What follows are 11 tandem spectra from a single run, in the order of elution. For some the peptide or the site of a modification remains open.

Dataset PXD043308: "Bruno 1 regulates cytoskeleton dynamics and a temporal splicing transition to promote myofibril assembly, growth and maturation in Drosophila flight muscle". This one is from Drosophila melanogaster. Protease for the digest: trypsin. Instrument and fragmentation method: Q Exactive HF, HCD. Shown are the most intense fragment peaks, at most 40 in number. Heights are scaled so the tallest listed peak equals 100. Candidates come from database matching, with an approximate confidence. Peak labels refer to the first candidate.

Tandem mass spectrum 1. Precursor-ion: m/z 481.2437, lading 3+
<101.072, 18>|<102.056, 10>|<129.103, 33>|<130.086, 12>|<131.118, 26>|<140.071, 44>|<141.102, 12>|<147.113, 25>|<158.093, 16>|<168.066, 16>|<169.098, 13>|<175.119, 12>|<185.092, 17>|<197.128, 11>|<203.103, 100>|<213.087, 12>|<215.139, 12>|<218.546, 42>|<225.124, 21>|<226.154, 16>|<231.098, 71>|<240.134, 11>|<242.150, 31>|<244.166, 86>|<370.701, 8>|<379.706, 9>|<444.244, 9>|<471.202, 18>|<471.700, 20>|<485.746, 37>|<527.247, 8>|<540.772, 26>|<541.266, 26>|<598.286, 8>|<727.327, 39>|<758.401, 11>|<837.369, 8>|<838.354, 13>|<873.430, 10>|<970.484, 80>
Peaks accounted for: 101.072 [immonium Q], 102.056 [immonium E], 129.103 [y1-H2O], 130.086 [y1-NH3], 147.113 [y1], 203.103 [a2], 213.087 [b2-H2O], 226.154 [y2-H2O], 231.098 [b2], 242.150 [internal-IQ], 244.166 [y2], 370.701 [y6-H2O²⁺], 379.706 [y6²⁺], 444.244 [y4], 485.746 [y8²⁺], 527.247 [internal-PDEK[Carbamidomethyl]], 540.772 [y9-H2O²⁺], 541.266 [y9-NH3²⁺], 598.286 [internal-PDEK[Carbamidomethyl]A], 727.327 [internal-PDEK[Carbamidomethyl]AE], 758.401 [y6], 873.430 [y7], 970.484 [y8]
Proposed peptides:
* TEIQPDEK[Carbamidomethyl]AEPK - 0.65
* TEIQPDE[Carbamidomethyl]KAEPK - 0.10
Precursor neutral mass: 1440.709 Da

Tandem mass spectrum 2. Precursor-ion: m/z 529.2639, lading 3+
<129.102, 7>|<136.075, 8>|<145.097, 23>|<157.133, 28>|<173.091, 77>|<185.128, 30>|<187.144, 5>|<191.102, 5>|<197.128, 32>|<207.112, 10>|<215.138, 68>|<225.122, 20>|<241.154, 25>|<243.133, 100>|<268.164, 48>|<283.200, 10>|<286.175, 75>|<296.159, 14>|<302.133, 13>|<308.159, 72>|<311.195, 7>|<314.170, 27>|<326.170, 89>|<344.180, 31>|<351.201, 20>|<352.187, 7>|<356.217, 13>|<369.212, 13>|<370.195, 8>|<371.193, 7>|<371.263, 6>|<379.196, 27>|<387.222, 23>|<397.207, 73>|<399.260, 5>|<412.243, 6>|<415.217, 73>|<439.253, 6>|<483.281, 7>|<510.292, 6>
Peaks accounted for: none
Proposed peptides: unassigned
Precursor neutral mass: 1584.770 Da

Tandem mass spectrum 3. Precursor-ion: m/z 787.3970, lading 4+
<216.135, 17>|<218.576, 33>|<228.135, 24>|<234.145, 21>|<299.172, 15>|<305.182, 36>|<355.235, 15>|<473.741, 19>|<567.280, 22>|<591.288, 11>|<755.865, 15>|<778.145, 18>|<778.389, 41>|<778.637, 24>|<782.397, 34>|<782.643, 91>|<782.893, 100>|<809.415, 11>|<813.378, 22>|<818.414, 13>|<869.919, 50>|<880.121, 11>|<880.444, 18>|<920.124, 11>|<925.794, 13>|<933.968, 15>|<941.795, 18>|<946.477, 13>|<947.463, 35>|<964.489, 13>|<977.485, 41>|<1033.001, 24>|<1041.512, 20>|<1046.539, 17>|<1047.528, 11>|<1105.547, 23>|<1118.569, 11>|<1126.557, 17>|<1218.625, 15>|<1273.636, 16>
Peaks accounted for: 216.135 [y2-H2O], 228.135 [internal-LN], 234.145 [y2], 305.182 [y3], 473.741 [b8-H2O²⁺], 567.280 [y5], 591.288 [b5-NH3], 755.865 [y13²⁺], 782.397 [p-H2O⁴⁺], 782.643 [p-NH3⁴⁺], 782.893 [p-NH3⁴⁺+i], 809.415 [b14-NH3²⁺], 813.378 [y14²⁺], 818.414 [b7-NH3], 869.919 [y15²⁺], 925.794 [y24³⁺], 933.968 [y16²⁺], 946.477 [b8-H2O], 947.463 [b24³⁺], 964.489 [b8], 977.485 [y17²⁺], 1033.001 [y18-NH3²⁺], 1041.512 [y18²⁺], 1046.539 [b9-NH3], 1118.569 [b19²⁺]
Proposed peptides:
* QLQHTLNEVQSKLDETNRTLNDFDASK via the M+2 peak - 0.90
Share of listed intensity explained: 71%
Precursor neutral mass: 3145.559 Da (M+2 peak)

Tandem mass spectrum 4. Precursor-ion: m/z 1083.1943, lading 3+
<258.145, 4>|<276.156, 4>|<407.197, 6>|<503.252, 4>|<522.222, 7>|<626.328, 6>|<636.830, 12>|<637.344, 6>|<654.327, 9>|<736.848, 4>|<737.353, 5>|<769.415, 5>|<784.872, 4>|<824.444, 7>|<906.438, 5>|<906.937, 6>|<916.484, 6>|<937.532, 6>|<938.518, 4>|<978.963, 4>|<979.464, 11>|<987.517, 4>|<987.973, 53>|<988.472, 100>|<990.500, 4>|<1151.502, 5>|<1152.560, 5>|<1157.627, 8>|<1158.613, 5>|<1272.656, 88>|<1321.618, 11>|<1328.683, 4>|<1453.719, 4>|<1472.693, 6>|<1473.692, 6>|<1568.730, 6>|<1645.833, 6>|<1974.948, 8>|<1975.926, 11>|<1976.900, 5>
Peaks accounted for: 906.438 [y16²⁺], 906.937 [y16²⁺+i]
Proposed peptides:
* MEISHYVLFEGQSHHIAENIHGVFHADK via the M+2 peak - 0.20
* NGINYYLSVQVMAMDKEAYNTTHLSKTR - 0.10
Precursor neutral mass: 3246.561 Da (M+2 peak)

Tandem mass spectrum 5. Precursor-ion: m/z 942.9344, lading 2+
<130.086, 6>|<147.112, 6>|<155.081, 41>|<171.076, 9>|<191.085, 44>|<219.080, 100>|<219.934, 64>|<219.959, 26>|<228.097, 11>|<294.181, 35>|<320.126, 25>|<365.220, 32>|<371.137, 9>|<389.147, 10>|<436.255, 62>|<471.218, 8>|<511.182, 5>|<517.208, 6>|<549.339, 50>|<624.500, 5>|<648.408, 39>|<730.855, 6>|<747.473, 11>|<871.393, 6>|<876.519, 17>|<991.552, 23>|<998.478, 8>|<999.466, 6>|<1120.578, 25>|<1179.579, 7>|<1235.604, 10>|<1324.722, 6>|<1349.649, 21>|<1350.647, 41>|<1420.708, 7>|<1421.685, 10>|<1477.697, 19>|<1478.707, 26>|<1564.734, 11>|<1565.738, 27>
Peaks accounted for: 130.086 [y1-NH3], 147.112 [y1], 155.081 [b2-CH4SO], 191.085 [a2], 219.080 [b2], 294.181 [y2], 320.126 [b3], 365.220 [y3], 389.147 [b4-H2O], 436.255 [y4], 471.218 [b6-CH4SO], 517.208 [b6-H2O], 549.339 [y5], 648.408 [y6], 730.855 [y14-H2O²⁺], 747.473 [y7], 876.519 [y8], 991.552 [y9], 1120.578 [y10], 1235.604 [y11], 1350.647 [y12], 1421.685 [y13], 1478.707 [y14], 1565.738 [y15]
Proposed peptides:
* M[Oxidation]ATSGAN[Deamidated]DEDEVVIAAFK - 0.95
Precursor error: +4.4 ppm
Share of listed intensity explained: 75%
Precursor neutral mass: 1883.854 Da

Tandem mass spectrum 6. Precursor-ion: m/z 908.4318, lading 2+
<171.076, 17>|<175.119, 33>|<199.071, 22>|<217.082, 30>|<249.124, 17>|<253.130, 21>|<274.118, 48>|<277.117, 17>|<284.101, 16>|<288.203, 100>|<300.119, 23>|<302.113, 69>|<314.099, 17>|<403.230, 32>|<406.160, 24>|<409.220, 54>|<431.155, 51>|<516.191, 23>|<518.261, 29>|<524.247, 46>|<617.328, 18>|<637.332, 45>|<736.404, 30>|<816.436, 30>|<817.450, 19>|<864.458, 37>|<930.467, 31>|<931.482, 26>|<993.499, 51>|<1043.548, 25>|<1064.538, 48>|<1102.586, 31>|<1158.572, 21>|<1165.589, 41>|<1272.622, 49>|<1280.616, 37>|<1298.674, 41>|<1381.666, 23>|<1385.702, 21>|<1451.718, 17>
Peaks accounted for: 175.119 [y1], 274.118 [a2], 284.101 [b2-H2O], 288.203 [y2], 302.113 [b2], 403.230 [y3], 431.155 [b3], 518.261 [y4], 617.328 [y5], 930.467 [y8], 1043.548 [y9], 1158.572 [y10], 1272.622 [y11], 1385.702 [y12]
Proposed peptides:
* DWEINDLNAQVN[Deamidated]DLR - 0.99
Precursor error: +3.0 ppm
Share of listed intensity explained: 41%
Protein match: Troponin I (wupA, P36188)
Location: 182-196
Precursor neutral mass: 1814.849 Da

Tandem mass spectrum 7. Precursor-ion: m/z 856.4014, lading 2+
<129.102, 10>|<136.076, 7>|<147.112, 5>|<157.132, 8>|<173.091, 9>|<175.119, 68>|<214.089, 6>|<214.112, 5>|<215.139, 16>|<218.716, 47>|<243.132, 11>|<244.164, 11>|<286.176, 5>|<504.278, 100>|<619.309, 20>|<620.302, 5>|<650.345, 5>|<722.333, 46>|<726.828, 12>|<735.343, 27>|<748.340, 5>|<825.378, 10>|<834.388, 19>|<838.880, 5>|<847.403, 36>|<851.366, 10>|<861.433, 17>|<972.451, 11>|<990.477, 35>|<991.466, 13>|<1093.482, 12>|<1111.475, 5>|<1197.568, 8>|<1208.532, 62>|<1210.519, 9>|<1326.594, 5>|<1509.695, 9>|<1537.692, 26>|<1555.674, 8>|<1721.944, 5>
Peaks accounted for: 175.119 [y1], 215.139 [a2], 243.132 [b2], 504.278 [y4], 619.309 [y5], 722.333 [b6], 726.828 [y12-NH3²⁺], 735.343 [y12²⁺], 748.340 [y6], 847.403 [p-H2O²⁺], 851.366 [b7], 861.433 [y7], 972.451 [y8-H2O], 990.477 [y8], 1093.482 [b9], 1208.532 [b10], 1509.695 [a13], 1537.692 [b13]
Proposed peptides:
* LEQTLDELEDSLER with a sodium ion in place of a proton (+21.982 Da); the site is not settled - 0.90
Precursor neutral mass: 1710.788 Da

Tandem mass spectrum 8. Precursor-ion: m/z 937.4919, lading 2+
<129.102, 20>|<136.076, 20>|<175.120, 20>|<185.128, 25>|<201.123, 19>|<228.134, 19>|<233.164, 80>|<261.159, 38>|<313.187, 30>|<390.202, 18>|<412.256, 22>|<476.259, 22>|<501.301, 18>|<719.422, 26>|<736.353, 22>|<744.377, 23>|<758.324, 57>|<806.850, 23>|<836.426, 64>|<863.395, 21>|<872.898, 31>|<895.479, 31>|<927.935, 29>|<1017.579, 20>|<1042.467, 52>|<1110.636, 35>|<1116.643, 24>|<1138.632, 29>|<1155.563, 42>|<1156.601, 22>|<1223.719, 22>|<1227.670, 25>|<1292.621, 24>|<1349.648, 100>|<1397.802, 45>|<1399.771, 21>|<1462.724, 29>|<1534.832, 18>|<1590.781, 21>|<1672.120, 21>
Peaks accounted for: 136.076 [immonium Y], 185.128 [b2], 228.134 [internal-AVG], 412.256 [b5], 719.422 [b8], 758.324 [y7], 836.426 [b17²⁺], 1017.579 [b11], 1042.467 [y10], 1116.643 [b12], 1155.563 [y11], 1292.621 [y12], 1349.648 [y13], 1462.724 [y14], 1534.832 [b16], 1590.781 [y16]
Proposed peptides:
* LAVGAIGHLANVPYASDLA with a sodium ion in place of a proton (+21.982 Da); the site is not settled - 0.90
Protein match: AT02348p (UQCR-C2, Q9VV75)
Location: 422-440
Precursor neutral mass: 1872.969 Da

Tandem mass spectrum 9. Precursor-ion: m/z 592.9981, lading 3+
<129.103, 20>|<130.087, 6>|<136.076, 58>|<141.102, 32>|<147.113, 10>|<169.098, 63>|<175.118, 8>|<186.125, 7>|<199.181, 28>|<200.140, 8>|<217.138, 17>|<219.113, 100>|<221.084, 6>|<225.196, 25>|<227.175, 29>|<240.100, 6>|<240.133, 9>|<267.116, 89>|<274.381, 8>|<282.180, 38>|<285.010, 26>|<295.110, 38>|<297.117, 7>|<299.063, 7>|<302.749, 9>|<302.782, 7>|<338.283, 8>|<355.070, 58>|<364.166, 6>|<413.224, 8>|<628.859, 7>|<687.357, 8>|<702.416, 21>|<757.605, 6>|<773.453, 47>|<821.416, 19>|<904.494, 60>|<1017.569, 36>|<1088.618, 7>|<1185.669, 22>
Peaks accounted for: 129.103 [y1-H2O], 130.087 [y1-NH3], 136.076 [immonium Y], 141.102 [internal-AP-CO], 147.113 [y1], 169.098 [internal-AP], 199.181 [internal-IL-CO], 200.140 [y2-H2O], 227.175 [internal-IL], 240.133 [internal-APA], 267.116 [a2], 282.180 [internal-LAP], 295.110 [b2], 413.224 [internal-PAIM], 628.859 [y12²⁺], 702.416 [y6], 773.453 [y7], 904.494 [y8], 1088.618 [y10], 1185.669 [y11]
Proposed peptides:
* YMILAPAIMAAEK[Carbamidomethyl]VAK - 0.65
* YMILAPAIMAAE[Carbamidomethyl]KVAK - 0.10
Precursor neutral mass: 1775.972 Da

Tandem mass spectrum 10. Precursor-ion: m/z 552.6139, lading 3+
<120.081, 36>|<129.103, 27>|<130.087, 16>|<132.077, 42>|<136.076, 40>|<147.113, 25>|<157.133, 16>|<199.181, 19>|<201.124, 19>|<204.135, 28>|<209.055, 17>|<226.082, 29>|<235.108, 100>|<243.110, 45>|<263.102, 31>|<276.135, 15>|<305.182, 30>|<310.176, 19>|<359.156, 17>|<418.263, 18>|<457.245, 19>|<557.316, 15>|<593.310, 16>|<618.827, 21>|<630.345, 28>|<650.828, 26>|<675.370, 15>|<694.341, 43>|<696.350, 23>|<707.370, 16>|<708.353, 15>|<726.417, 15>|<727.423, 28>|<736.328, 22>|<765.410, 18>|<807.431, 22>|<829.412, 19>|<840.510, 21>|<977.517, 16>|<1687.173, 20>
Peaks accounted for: none
Proposed peptides: no reliable match
Precursor neutral mass: 1654.820 Da

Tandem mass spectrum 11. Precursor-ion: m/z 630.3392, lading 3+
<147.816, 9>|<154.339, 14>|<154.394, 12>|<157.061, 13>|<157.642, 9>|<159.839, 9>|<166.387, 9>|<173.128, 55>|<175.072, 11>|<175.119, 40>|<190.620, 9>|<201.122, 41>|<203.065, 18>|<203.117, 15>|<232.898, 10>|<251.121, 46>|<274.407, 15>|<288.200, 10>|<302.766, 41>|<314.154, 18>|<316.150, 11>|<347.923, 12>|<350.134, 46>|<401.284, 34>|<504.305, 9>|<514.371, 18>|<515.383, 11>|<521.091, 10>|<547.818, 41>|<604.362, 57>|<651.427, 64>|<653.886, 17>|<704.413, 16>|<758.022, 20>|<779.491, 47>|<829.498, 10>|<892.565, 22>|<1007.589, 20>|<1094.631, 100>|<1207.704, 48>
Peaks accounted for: 173.128 [internal-TV-CO], 175.072 [a2], 175.119 [y1], 201.122 [internal-TV], 203.065 [b2], 288.200 [y2], 316.150 [internal-LSD], 350.134 [b3], 401.284 [y3], 504.305 [y8²⁺], 514.371 [y4], 547.818 [y9²⁺], 604.362 [y10²⁺], 651.427 [y5], 653.886 [y11²⁺], 704.413 [y12²⁺], 779.491 [y6], 892.565 [y7], 1007.589 [y8], 1094.631 [y9], 1207.704 [y10]
Proposed peptides:
* SDFMTVLSDLQHILIR via the M+1 peak - 0.99
Share of listed intensity explained: 71%
Protein match: Terribly reduced optic lobes, isoform BD (trol, A0ACD4DAU3)
Location: 2549-2564
Precursor neutral mass: 1887.996 Da (M+1 peak)